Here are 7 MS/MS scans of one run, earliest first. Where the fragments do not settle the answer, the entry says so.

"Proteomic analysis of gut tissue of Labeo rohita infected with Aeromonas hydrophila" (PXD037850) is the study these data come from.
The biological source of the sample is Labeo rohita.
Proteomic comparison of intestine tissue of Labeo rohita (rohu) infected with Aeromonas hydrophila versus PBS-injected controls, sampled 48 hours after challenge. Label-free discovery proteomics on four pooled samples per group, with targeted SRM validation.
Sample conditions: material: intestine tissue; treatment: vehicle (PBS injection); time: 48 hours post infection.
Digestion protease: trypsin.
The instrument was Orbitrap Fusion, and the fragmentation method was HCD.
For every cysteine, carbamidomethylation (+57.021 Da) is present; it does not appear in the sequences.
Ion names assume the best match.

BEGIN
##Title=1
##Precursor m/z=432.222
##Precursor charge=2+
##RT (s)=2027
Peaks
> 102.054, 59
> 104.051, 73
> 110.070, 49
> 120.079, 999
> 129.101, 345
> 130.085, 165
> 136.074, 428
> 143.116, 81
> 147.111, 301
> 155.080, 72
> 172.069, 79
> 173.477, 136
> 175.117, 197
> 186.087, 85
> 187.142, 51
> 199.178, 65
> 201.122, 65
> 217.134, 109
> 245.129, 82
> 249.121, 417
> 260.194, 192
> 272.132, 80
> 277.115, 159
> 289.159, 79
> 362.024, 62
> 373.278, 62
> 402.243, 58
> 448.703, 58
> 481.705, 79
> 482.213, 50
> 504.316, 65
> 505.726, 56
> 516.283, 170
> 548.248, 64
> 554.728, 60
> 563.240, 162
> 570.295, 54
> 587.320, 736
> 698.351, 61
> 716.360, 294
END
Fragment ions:
- y1 +R, 175.12
- y2 +N, 289.16
- y3 +I, 402.24
- y4 +N, 516.28
- y5 +A, 587.32
- y6 +E, 716.36
- b2 +FE, 277.12
- y2-NH3, 272.13
- y5-NH3, 570.30
- y6-H2O, 698.35
- a2, 249.12
- imm E, 102.05
- imm F, 120.08
Proposed peptide: FEANINR (99%)

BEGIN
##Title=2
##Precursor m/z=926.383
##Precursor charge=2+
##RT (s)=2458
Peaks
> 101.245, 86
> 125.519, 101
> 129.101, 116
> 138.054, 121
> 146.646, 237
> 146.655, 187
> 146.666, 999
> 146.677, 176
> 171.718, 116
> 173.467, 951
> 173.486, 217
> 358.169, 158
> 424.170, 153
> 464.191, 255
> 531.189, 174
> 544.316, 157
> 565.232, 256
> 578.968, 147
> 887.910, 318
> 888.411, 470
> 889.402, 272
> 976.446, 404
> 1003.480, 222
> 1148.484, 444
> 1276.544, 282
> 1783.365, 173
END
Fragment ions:
- y3 +CER, 464.19
- y4 +T, 565.23
- y8, 889.40
- y9 +S, 976.45
- y11 +GD, 1148.48
- y12 +Q, 1276.54
Proposed peptide: GGVDSCQGDSGGPLTCER (90%)

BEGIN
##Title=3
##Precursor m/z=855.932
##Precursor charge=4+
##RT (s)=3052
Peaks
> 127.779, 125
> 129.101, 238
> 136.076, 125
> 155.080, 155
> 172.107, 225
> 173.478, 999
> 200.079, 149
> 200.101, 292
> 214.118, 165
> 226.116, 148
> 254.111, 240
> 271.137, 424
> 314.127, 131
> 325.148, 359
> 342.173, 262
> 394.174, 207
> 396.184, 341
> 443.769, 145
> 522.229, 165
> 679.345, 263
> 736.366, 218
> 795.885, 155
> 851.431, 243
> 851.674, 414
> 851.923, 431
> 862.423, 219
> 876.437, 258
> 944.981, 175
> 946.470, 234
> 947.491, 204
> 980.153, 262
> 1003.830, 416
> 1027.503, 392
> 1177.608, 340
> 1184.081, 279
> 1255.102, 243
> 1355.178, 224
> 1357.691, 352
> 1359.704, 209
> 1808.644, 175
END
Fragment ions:
- y3 +SCK, 394.17
- y4 +Q, 522.23
- y7 +QLV, 862.42
- y12, 1357.69
- y12++, 679.35
- y13++ +N, 736.37
- b2 +QA, 200.10
- b3 +A, 271.14
- b4 +A, 342.17
- y1-H2O, 129.10
- b3-NH3, 254.11
- b4-NH3, 325.15
- b5-NH3, 396.18
- a2, 172.11
- precursor-H2O++++, 851.43
- precursor-NH3++++, 851.67
- int AAA, 214.12
- precursor-NH3++++ iso1, 851.92
Proposed peptide: QAAAAATQSIAAAQHAASSNKNPAAQQQLVQSCK (60%)

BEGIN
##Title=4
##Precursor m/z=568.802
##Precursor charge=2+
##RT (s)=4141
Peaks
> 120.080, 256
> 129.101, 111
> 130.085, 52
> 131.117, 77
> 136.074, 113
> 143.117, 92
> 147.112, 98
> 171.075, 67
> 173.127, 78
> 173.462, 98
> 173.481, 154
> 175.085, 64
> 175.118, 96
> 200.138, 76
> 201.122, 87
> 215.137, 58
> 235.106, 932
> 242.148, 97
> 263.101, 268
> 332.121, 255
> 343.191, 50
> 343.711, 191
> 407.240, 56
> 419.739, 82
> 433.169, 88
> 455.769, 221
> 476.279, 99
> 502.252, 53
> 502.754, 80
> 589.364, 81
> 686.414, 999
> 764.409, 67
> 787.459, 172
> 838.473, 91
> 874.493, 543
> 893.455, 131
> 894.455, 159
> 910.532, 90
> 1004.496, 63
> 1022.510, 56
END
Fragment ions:
- y1 +R, 175.12
- y4 +TIS, 476.28
- y5 +L, 589.36
- y6 +P, 686.41
- y6++, 343.71
- y7 +T, 787.46
- y8 +S, 874.49
- b2 +DF, 263.10
- b3-H2O, 332.12
- b4-H2O, 433.17
- a2, 235.11
- int IS-CO, 173.13
- int IS, 201.12
- int LT, 215.14
- imm F, 120.08
Proposed peptide: DFSTPLTISR (99%)

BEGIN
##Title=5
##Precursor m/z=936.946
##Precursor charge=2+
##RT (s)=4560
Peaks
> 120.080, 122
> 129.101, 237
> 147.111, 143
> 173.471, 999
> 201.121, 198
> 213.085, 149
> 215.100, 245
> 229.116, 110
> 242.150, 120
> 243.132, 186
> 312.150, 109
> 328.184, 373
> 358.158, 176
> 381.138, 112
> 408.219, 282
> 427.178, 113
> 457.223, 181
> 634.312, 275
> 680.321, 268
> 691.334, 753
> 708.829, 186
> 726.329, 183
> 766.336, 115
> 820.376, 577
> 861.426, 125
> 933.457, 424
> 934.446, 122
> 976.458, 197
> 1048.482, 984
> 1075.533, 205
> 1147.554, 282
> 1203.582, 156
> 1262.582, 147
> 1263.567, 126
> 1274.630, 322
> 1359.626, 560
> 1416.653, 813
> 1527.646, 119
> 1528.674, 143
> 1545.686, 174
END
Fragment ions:
- y1 +K, 147.11
- y4 +GGF, 408.22
- y6 +PE, 634.31
- y7 +G, 691.33
- y8 +E, 820.38
- y9 +I, 933.46
- y10 +D, 1048.48
- y11 +V, 1147.55
- y12 +D, 1262.58
- y13 +P, 1359.63
- y13++, 680.32
- y14 +G, 1416.65
- y14++, 708.83
- y15 +E, 1545.69
- b2 +VD, 215.10
- b3 +I, 328.18
- b4 +E, 457.22
- b7 +GPD, 726.33
- y1-H2O, 129.10
- y15-NH3, 1528.67
- int DI-CO, 201.12
- int PD, 213.09
- int DI, 229.12
- int IE, 243.13
- int PDV, 312.15
- int DIE, 358.16
- int PDVD, 427.18
- imm F, 120.08
Proposed peptide: VDIEGPDVDIEGPEGGFK (99%)

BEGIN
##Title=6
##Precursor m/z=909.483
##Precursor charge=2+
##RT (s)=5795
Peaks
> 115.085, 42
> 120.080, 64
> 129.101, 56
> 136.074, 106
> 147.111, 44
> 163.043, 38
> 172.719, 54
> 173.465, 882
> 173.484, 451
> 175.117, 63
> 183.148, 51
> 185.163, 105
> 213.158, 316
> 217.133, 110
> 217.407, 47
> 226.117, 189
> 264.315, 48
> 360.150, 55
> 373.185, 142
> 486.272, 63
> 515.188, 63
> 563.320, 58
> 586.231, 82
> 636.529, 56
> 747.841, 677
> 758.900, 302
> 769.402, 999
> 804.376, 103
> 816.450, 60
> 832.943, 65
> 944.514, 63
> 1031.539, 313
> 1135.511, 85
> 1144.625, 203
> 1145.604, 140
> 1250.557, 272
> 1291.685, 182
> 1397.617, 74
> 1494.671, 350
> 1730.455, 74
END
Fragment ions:
- y1 +R, 175.12
- y7, 816.45
- y8 +Q, 944.51
- y9 +S, 1031.54
- y10 +L, 1144.63
- y11 +F, 1291.69
- y13++ +PQ, 758.90
- b7-H2O, 769.40
- int PQF, 373.19
- imm F, 120.08
Proposed peptide: LGMPQFLSQEAQSLLR (90%)

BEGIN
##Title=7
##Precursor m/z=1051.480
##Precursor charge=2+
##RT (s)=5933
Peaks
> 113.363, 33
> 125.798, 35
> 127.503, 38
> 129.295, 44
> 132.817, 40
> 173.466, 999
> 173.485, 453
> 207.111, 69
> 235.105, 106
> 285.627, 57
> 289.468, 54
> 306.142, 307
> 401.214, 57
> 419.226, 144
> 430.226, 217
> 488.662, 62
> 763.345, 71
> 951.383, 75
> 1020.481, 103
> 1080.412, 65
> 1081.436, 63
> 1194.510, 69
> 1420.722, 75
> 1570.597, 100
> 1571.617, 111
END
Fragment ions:
- y4, 430.23
- y8, 951.38
- b2 +SF, 235.11
- b3 +A, 306.14
- b4 +L, 419.23
- b4-H2O, 401.21
- a2, 207.11
Proposed peptide: SFALLFDDIETEMCPADK (90%)